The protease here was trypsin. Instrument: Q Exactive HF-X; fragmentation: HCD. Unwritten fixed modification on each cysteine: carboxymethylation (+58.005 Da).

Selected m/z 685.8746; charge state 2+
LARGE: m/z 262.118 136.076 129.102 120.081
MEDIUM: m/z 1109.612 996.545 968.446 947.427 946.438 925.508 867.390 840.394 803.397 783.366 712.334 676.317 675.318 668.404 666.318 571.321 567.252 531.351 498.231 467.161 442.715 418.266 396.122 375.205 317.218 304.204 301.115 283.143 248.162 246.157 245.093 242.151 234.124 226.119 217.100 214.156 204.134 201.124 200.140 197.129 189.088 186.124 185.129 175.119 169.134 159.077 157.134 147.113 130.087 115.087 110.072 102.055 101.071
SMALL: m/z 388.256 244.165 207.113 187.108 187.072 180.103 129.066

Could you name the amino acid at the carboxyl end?
K = lysine.

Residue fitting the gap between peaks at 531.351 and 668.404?
The difference is 137.053, which corresponds to histidine (H), residue mass 137.059.

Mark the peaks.
101.071 imm Q | 102.055 imm E | 110.072 imm H | 120.081 imm F | 129.102 y1-H2O | 130.087 y1-NH3 | 147.113 y1 | 234.124 a2 | 245.093 b2-NH3 | 248.162 y2 | 262.118 b2 | 375.205 b3 | 418.266 y4 | 531.351 y5 | 668.404 y6 | 840.394 b7 | 925.508 y8 | 996.545 y9

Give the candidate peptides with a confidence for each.
FNLAEQHLGLTK
How sure: firm